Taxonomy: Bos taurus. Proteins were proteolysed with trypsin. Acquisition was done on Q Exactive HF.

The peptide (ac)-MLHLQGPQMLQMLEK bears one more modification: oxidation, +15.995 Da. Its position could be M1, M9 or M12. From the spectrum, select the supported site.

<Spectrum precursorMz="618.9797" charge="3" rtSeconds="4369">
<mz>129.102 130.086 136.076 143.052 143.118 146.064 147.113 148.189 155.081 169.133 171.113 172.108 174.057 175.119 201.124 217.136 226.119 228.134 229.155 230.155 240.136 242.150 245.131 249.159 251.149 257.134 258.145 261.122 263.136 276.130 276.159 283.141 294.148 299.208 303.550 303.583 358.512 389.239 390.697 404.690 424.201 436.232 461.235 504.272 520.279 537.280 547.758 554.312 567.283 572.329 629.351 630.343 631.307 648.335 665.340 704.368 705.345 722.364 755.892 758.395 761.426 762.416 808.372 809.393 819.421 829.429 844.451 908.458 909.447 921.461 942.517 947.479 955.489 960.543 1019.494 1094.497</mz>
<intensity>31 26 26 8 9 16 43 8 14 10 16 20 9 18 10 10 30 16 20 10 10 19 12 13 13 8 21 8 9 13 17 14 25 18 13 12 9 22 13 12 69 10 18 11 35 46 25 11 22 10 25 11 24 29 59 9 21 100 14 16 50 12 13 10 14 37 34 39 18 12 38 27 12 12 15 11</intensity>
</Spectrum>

Answer: M9 ((ac)-MLHLQGPQM(ox)LQMLEK). With the modification on M9 there is a fit to y4 at 520.279, y5 at 648.335 and y6 at 761.426; with it on M12 there is not. Ion(s) b3 at 424.201, b5 at 665.340 and b6 at 722.364: match for M9, no match for M1.

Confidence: 0.99
Explained peaks:
y1 147.113
y2 276.159
y3 389.239
y4 520.279
y5 648.335
y6 761.426
y7 908.458
y9^2 567.283
b1 174.057
b3 424.201
b4 537.280
b5 665.340
b6 722.364
b7 819.421
b8 947.479
b9 1094.497
b9^2 547.758
y1-H2O 129.102
y1-NH3 130.086
y2-H2O 258.145
y5-NH3 631.307
y8-NH3 1019.494
b6-H2O 704.368
b6-NH3 705.345
a1 146.064
internal GP 155.081
internal ML-CO 217.136
internal PQ 226.119
internal LQ 242.150
internal ML 245.131
internal LH 251.149
internal QGP 283.141
internal HLQG 436.232